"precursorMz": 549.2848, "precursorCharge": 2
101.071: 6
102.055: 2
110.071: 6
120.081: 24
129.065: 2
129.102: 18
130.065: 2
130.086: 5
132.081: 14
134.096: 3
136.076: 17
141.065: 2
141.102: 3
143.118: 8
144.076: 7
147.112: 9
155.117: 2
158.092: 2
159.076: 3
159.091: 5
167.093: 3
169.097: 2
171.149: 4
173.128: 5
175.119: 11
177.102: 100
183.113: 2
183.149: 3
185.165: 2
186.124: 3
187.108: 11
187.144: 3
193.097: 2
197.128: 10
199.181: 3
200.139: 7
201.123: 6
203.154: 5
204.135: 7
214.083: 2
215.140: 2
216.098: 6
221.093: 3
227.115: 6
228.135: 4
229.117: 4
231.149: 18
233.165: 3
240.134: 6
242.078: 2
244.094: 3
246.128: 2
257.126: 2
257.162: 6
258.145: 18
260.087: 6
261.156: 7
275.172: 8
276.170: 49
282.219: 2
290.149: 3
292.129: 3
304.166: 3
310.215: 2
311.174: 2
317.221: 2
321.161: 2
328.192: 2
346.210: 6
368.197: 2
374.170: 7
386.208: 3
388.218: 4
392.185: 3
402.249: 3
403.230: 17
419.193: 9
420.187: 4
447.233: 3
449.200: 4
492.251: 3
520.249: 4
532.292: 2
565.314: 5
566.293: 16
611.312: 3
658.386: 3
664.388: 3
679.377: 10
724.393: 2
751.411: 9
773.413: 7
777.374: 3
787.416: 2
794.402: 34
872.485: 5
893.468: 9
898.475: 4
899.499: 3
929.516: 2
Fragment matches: {"147.112": "y(1) +K", "275.172": "y(2) +Q", "346.210": "y(3) +A", "403.230": "y(4) +G", "566.293": "y(5) +Y", "679.377": "y(6) +L", "794.402": "y(7) +D", "893.468": "y(8) +V", "304.166": "b(2) +(+57.02)-FV", "419.193": "b(3) +D", "129.102": "y(1)-H2O", "130.086": "y(1)-NH3", "257.162": "y(2)-H2O", "258.145": "y(2)-NH3", "386.208": "y(4)-NH3", "777.374": "y(7)-NH3", "177.102": "a(1)", "276.170": "a(2)", "129.065": "GA internal", "193.097": "YG-CO internal", "201.123": "DL-CO internal", "221.093": "YG internal", "229.117": "DL internal", "257.126": "GAQ internal", "292.129": "YGA internal", "420.187": "YGAQ internal", "449.200": "DLYG internal", "101.071": "Q immonium", "120.081": "F immonium", "136.076": "Y immonium"}
First choice: (+57.02)-FVDLYGAQK [90%]
Mods: carbamidomethylation on the N-terminus; Mass error: -0.2 ppm; Explained intensity: 57%; Cleavages seen: 8 of 8; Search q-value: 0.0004; Precursor neutral mass: 1096.555 Da

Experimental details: The biological material was derived from Equus caballus. Sample details: material: embryo (conceptus). Cleavage enzyme: trypsin. The measurements used Q Exactive HF as the mass spectrometer and HCD for fragmentation.